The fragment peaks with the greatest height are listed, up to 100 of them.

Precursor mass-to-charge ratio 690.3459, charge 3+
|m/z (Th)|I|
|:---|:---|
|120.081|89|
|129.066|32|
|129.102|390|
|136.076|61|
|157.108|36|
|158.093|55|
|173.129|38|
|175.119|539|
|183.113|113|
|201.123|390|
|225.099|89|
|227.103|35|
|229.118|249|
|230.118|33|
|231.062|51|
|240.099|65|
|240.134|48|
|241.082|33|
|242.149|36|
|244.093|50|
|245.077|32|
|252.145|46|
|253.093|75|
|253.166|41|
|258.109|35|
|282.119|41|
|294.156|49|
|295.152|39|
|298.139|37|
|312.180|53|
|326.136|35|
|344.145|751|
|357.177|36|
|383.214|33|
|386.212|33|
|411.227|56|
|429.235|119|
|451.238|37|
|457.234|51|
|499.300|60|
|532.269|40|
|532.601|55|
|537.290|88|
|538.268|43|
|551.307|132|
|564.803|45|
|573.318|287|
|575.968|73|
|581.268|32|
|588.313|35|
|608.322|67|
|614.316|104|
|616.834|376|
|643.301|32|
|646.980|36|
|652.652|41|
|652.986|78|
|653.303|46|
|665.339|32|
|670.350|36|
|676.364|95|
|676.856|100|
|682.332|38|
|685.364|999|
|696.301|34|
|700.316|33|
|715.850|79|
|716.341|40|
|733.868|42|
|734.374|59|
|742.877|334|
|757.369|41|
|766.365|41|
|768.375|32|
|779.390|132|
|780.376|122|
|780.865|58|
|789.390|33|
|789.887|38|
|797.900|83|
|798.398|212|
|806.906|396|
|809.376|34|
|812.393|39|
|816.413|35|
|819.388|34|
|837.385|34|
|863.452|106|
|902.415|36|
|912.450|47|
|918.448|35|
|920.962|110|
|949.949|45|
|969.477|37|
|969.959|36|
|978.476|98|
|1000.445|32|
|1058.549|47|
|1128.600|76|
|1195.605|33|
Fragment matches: 175.119 y1 +R, 312.180 y2 +H, 383.214 y3 +A, 551.307 y5 +PA, 779.390 y8 +GGN, 573.318 y11(2+) +PLR, 616.834 y12(2+) +S, 685.364 y13(2+) +H, 742.877 y14(2+) +D, 806.906 y15(2+) +Q, 863.452 y16(2+) +I, 575.968 y16(3+), 920.962 y17(2+) +D, 978.476 y18(2+) +D, 652.652 y18(3+), 229.118 b2 +LD, 344.145 b3 +D, 457.234 b4 +I, 700.316 b6 +QD, 157.108 y1-18, 158.093 y1-17, 295.152 y2-17, 1128.600 y11-17, 564.803 y11-17(2+), 608.322 y12-17(2+), 676.364 y13-18(2+), 676.856 y13-17(2+), 733.868 y14-18(2+), 797.900 y15-18(2+), 798.398 y15-17(2+), 912.450 y17-17(2+), 969.477 y18-18(2+), 969.959 y18-17(2+), 326.136 b3-18, 201.123 a2, 429.235 a4, 225.099 int(HS), 231.062 int(DD), 240.134 int(PAA), 242.149 int(IQ), 244.093 int(QD), 253.093 int(DH), 357.177 int(DIQ), 652.986 y18(3+) isotope, 734.374 y14-18(2+) isotope
Top candidate: LDDIQDHSPLRGGNPAAHR
Assignment confidence: secure
Modifications: none
Error: -1.9 ppm
Share of listed intensity explained: 70%
Bond coverage: 13 of 18
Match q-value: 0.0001
From protein: geranylgeranyl diphosphate synthase (CC77DRAFT_1075893, A0A177DDR1)
Specificity: one end was not made by the enzyme
Order not shown by the fragments: P9-R11, G12-N14, P15-A16

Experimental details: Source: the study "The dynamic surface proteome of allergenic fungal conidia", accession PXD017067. The proteins were cleaved with trypsin. Run on Q Exactive.